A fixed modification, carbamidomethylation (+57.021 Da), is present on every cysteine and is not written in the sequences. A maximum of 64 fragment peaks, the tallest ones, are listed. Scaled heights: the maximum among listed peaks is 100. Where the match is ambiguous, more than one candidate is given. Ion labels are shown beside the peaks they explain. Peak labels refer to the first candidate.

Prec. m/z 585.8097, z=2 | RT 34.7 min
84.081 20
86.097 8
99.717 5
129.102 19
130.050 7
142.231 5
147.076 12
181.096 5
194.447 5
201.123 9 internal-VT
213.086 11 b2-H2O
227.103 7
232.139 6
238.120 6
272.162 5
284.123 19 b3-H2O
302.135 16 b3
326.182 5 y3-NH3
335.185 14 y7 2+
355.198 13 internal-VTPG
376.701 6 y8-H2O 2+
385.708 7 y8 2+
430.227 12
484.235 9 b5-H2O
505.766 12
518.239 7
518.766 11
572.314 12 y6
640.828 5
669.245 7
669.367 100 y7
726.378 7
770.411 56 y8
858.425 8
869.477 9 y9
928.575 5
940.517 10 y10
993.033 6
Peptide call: ETAVTPGTAAPR [90%]
Formula: C49H83N15O18
Explained intensity: 61%
Cleavages seen: 5 of 11
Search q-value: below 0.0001
Protein match: Non-homologous end joining protein Ku (ku, A0ABN3Z7J4)
Location: 229-240
Order not shown by the fragments: E1-T2, G7-R12

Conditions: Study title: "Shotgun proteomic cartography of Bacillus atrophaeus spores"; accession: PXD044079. The sample originates from Bacillus atrophaeus ATCC 9372. Sample details: strain: ATCC 9372; material: spores; extract: SDS-PAGE single band, trypsin digest. Protease: trypsin. Instrument | Q Exactive HF.